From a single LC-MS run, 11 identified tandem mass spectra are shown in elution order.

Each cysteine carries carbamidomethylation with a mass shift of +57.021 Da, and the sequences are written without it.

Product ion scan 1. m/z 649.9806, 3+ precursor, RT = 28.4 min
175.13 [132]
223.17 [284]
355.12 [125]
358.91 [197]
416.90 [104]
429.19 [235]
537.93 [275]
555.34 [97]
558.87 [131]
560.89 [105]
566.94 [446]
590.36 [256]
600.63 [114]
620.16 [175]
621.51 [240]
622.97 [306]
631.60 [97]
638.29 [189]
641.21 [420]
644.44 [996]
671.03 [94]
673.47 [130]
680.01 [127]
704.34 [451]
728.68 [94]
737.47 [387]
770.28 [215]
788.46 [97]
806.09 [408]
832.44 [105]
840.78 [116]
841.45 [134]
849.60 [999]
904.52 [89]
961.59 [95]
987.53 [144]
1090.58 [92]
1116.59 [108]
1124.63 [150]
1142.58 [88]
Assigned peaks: y1 at 175.13, y5 at 590.36, y6 at 704.34, y7 at 832.44, y7(2+) at 416.90, y8 at 961.59, y9 at 1090.58, y11(2+) at 673.47, y12(2+) at 737.47, y13(2+) at 806.09, y13(3+) at 537.93, y14(2+) at 849.60, y14(3+) at 566.94, b8 at 987.53, b9 at 1116.59, b9(2+) at 558.87, b10(2+) at 622.97, b11(2+) at 680.01, b7-NH3 at 841.45, b11-H2O(2+) at 671.03, a2 at 223.17, parent-H2O(3+) at 644.44
What it could be:
* SYSHQRVEEKNSEAQR | 99%
Elemental formula: C79H126N28O30
Calculated mass: 1946.9195 Da
Matched intensity: 69%
Bond coverage: 10 of 15
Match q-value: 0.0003
Source protein: Protein FAM171A2 isoform X1 (FAM171A2, A0A6J0U2Y1)

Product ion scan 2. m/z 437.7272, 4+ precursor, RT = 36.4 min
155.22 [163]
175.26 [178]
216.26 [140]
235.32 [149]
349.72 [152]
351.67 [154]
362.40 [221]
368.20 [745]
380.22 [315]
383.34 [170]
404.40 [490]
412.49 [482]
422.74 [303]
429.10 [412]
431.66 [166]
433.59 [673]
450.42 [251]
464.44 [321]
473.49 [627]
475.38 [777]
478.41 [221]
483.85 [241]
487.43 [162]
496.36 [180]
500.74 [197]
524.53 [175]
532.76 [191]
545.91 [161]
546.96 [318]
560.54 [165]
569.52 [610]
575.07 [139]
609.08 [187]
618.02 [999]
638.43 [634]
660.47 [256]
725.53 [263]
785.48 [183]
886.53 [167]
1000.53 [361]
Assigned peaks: y1 at 175.26, y3 at 404.40, y4 at 475.38, y5 at 638.43, y6 at 785.48, y7 at 886.53, y8 at 1000.53, y8(2+) at 500.74, y9(2+) at 569.52, y9(3+) at 380.22, y10(2+) at 618.02, y10(3+) at 412.49, y11(3+) at 450.42, y12(2+) at 725.53, b8(2+) at 431.66, y9-H2O(2+) at 560.54, y10-H2O(2+) at 609.08, b4-NH3 at 383.34, b5-H2O at 496.36, b8-H2O(2+) at 422.74, b9-H2O(2+) at 473.49, b10-H2O(2+) at 546.96, parent-H2O(4+) at 433.59
What it could be:
* QAVTNPHNTFYATKR | 99%
Elemental formula: C77H118N24O23
Calculated mass: 1746.8802 Da
Matched intensity: 68%
Bond coverage: 11 of 14
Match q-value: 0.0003
Source protein: Stress-70 protein, mitochondrial (HSPA9, A0A6J0TP95)

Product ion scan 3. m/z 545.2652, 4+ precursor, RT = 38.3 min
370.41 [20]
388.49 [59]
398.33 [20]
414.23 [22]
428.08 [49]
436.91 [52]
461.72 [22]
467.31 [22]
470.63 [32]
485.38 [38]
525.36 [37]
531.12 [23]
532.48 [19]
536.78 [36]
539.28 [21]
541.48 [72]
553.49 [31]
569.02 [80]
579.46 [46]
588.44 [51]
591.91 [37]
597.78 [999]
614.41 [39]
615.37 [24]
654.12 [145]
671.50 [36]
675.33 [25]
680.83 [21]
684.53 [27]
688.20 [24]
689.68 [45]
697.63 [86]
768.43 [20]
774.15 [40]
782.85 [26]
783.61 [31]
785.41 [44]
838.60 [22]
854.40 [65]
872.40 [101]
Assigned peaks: y5 at 579.46, y10(2+) at 569.02, y12(2+) at 654.12, y13(2+) at 697.63, b4 at 485.38, b5 at 614.41, b6 at 671.50, b7 at 785.41, b8 at 872.40, b4-H2O at 467.31, y11(2+) or y17(3+) at 597.78
What it could be:
* KMQPEGNSLGSQRADSMSVR | 99%
Elemental formula: C86H148N30O32S2
Calculated mass: 2177.0317 Da
Matched intensity: 63%
Bond coverage: 7 of 19
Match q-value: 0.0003
Source protein: Liprin-alpha-3 isoform X1 (PPFIA3, A0A6J0TQA8)

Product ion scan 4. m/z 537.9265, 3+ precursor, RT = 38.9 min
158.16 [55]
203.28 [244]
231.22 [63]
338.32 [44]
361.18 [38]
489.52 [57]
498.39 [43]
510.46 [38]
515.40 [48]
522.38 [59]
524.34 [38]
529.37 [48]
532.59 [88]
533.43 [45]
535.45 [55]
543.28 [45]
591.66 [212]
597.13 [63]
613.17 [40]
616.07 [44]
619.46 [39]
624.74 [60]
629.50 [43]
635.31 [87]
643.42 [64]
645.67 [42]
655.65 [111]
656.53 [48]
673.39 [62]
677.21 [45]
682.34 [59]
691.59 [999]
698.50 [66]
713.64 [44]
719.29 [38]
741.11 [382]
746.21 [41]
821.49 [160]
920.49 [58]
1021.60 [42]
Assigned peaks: y7 at 821.49, y8 at 920.49, y9 at 1021.60, y10(2+) at 591.66, y11(2+) at 655.65, y12(2+) at 691.59, y13(2+) at 741.11, b2 at 231.22, y1-NH3 at 158.16, a2 at 203.28
What it could be:
* MVAECTVKGVTCTR | 99%
Elemental formula: C64H114N20O22S3
Calculated mass: 1610.7579 Da
Matched intensity: 60%
Bond coverage: 7 of 13
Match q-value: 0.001
Source protein: Myelin P2 protein-like (LOC110075877, A0A6J0TAP4)

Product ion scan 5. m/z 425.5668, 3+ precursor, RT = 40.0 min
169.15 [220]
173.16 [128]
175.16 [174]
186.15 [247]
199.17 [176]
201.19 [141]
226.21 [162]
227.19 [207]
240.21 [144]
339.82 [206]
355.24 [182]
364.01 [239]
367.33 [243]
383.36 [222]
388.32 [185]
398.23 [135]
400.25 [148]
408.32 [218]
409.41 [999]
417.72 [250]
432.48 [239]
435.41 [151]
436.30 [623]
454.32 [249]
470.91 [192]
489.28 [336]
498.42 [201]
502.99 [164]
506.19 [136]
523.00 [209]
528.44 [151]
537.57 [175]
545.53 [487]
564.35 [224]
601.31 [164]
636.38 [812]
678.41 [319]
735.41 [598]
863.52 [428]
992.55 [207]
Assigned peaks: y1 at 175.16, y3 at 388.32, y4 at 489.28, y5 at 636.38, y6 at 735.41, y7 at 863.52, y7(2+) at 432.48, y8 at 992.55, y9(2+) at 545.53, y9(3+) at 364.01, b2 at 186.15, b2-NH3 at 169.15, b8-H2O(2+) at 435.41
What it could be:
* GQPEKVFTVNR | 99%
Elemental formula: C56H91N17O17
Calculated mass: 1273.6779 Da
Matched intensity: 40%
Bond coverage: 8 of 10
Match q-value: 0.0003
Source protein: Synaptic vesicle glycoprotein 2C isoform X1 (SV2C, A0A6J0UHU4)

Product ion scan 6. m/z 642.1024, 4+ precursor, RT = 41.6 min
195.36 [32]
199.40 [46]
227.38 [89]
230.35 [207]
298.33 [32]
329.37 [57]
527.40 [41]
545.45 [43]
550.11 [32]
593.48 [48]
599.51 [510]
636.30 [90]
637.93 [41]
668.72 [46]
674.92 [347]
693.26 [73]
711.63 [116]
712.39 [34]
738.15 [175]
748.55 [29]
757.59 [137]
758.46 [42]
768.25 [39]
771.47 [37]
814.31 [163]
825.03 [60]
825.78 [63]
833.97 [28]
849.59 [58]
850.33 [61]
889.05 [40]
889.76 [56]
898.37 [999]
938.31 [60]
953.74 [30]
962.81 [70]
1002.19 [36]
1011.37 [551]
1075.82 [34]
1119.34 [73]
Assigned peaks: y13(2+) at 757.59, y14(2+) at 814.31, y15(2+) at 849.59, y16(2+) at 898.37, y16(3+) at 599.51, y17(2+) at 962.81, y18(2+) at 1011.37, y19(2+) at 1075.82, y20(2+) at 1119.34, b2 at 230.35, b3 at 329.37, b5 at 545.45, b7 at 771.47, y17-H2O(2+) at 953.74, y17-H2O(3+) at 636.30, y19-H2O(3+) at 711.63, b5-H2O at 527.40, parent-H2O(4+) at 637.93
What it could be:
* TQVSEPEPAIETHTSTRKTVLIK | 90%
Elemental formula: C111H189N31O38
Calculated mass: 2564.3810 Da
Matched intensity: 69%
Bond coverage: 9 of 22
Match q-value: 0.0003
Source protein: Peripherin isoform X1 (PRPH, A0ABM5FNU1)

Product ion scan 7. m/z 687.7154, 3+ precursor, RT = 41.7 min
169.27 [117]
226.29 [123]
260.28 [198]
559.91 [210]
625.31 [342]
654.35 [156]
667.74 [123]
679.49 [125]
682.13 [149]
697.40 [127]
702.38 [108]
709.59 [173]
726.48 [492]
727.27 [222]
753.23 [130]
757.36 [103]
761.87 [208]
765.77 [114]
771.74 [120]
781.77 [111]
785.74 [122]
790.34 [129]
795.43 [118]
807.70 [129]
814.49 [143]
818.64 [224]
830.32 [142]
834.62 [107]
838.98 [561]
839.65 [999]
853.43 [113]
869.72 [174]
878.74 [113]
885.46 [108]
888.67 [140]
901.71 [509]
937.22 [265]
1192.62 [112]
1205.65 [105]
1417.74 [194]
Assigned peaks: y2 at 260.28, y14(2+) at 726.48, y15(2+) at 790.34, y16(2+) at 838.98, y16(3+) at 559.91, y17(2+) at 888.67, y18(2+) at 937.22, y18(3+) at 625.31, y19(3+) at 654.35, b16(2+) at 795.43, b18(2+) at 901.71, a7 at 679.49, parent-H2O(3+) at 682.13
What it could be:
* TSPVPKPSRPPTSVSAPDLK | 90%
Elemental formula: C91H153N25O29
Calculated mass: 2060.1266 Da
Matched intensity: 43%
Bond coverage: 8 of 19
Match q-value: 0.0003
Source protein: Microtubule-associated protein (LOC110082539, A0ABM5GME4)

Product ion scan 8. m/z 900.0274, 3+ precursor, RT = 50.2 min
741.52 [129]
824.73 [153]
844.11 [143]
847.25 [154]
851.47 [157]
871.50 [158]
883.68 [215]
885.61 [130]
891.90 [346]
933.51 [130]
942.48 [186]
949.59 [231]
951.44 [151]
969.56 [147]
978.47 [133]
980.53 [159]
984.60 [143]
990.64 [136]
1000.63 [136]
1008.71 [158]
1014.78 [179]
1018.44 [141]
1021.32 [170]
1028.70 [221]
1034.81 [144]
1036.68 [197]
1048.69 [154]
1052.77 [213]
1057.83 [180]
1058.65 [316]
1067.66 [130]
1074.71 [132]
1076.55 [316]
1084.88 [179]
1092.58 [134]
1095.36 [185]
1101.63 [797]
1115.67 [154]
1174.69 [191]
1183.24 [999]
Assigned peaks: y7 at 951.44, y14(2+) at 891.90, y15(2+) at 949.59, y17(2+) at 1057.83, y18(2+) at 1101.63, y19(2+) at 1183.24
What it could be:
* FWYSGCDGNQNRFDTEEECQR | 90%
Elemental formula: C112H156N34O41S2
Calculated mass: 2697.0609 Da
Matched intensity: 32%
Bond coverage: 6 of 20
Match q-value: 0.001
Source protein: Collagen alpha-1(XXVIII) chain (COL28A1, A0A6J0SRE5)

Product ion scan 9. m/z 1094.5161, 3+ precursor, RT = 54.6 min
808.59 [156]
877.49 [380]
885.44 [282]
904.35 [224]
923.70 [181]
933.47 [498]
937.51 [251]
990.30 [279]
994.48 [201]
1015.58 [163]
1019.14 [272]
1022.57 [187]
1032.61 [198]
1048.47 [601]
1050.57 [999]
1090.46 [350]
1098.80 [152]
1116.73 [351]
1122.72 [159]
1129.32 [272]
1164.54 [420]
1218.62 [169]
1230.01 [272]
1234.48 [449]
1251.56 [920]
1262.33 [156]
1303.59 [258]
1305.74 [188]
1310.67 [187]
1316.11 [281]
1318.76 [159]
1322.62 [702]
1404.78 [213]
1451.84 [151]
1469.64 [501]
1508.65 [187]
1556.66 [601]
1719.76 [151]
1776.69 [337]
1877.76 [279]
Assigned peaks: y8 at 877.49, y11 at 1164.54, y12 at 1251.56, y13 at 1322.62, y14 at 1469.64, y15 at 1556.66, y16 at 1719.76, y17 at 1776.69, y18 at 1877.76, y22(2+) at 1116.73, b7 at 808.59, b8 at 937.51, b9 at 1050.57, b11 at 1218.62, b12 at 1305.74, b13 at 1404.78, y12-NH3 at 1234.48, a9 at 1022.57, y20(2+) or b9-H2O at 1032.61
What it could be:
* SKKYSDVEIPASVTGYSFASDGDSGTCSPLR | 99%
Elemental formula: C140H217N37O52S
Calculated mass: 3280.5194 Da
Matched intensity: 58%
Bond coverage: 14 of 30
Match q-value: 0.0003
Source protein: Alpha-adducin (ADD1, A0A6J0V1Q7)

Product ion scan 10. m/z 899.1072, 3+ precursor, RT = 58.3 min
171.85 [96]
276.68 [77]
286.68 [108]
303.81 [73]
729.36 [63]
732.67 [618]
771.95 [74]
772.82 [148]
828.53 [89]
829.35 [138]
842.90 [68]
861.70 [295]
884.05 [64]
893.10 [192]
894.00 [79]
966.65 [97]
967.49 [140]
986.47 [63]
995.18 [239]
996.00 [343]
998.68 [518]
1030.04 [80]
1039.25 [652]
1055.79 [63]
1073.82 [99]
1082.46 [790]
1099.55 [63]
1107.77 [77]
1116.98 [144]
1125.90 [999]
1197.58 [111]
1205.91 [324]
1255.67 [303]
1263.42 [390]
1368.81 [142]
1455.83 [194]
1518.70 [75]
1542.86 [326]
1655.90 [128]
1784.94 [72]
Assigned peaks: y6 at 732.67, y7 at 861.70, y8 at 998.68, y10 at 1255.67, y11 at 1368.81, y12 at 1455.83, y13 at 1542.86, y13(2+) at 771.95, y14 at 1655.90, y14(2+) at 828.53, y15 at 1784.94, y16(2+) at 966.65, y17(2+) at 995.18, y19(2+) at 1082.46, y20(2+) at 1125.90, y21(2+) at 1205.91, y22(2+) at 1263.42, y15-H2O(2+) at 884.05, y20-H2O(2+) or y20-NH3(2+) at 1116.98
What it could be:
* GLDCSSSGFELSSLEKHEPSILFR | 99%
Elemental formula: C117H183N31O40S
Calculated mass: 2694.2959 Da
Matched intensity: 67%
Bond coverage: 15 of 23
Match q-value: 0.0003
Source protein: Microtubule-associated protein 1A isoform X1 (MAP1A, A0ABM5EWX5)

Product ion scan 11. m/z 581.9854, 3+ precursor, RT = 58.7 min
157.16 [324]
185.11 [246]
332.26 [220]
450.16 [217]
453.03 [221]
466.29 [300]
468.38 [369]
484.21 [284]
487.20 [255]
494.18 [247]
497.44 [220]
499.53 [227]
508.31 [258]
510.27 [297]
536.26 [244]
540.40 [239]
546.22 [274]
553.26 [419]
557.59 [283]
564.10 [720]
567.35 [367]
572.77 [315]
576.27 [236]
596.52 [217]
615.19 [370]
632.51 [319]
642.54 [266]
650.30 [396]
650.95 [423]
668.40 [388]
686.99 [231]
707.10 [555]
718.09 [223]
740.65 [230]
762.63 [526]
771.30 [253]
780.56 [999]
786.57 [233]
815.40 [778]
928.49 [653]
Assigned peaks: y4 at 466.29, y5 at 567.35, y6 at 668.40, y7 at 815.40, y8 at 928.49, y10(2+) at 557.59, y11(2+) at 615.19, y12(2+) at 650.30, y13(2+) at 707.10, y14(2+) at 780.56, b2 at 185.11, b3 at 332.26, a2 or y1-H2O at 157.16, parent-H2O(3+) at 576.27
What it could be:
* AIFLADGKIFTTGFSR | 99%
Elemental formula: C82H126N20O22
Calculated mass: 1742.9356 Da
Matched intensity: 44%
Bond coverage: 10 of 15
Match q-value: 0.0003
Source protein: Coronin (CORO1B, A0A6J0ULU7)

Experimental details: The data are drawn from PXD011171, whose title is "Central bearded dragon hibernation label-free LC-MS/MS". The biological material was derived from Pogona vitticeps. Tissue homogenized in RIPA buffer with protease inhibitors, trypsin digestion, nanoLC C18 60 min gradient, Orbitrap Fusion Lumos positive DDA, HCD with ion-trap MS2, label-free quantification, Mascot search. Enzymatic digestion was performed using trypsin. Acquisition was done on Orbitrap Fusion Lumos. Fragment tolerance: 0.5 m/z.